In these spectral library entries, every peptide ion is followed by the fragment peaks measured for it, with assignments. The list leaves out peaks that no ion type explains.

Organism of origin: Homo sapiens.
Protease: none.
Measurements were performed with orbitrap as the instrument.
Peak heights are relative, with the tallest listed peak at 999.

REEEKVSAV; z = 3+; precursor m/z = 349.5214
84.046 30 immonium E-H2O
84.082 729 immonium K-NH3
102.056 84 immonium E
112.088 21 immonium R-NH3
118.087 999 y1+
189.123 23 y2+
258.144 35 y3-H2O+
286.152 72 b2+
336.671 31 b5++
372.201 191 y7-H2O++
375.223 90 y4+
386.201 158 b6++
415.193 111 b3+
420.716 60 b7-H2O++
429.719 176 b7++
465.238 132 b8++
485.305 33 y5-H2O+
503.318 27 y5+
516.241 65 a4+
544.237 594 b4+
672.332 333 b5+
743.385 143 y7-H2O+
753.390 944 b6-H2O+
771.401 48 b6+
911.456 187 b8-H2O+
Match confidence: almost certain, 99%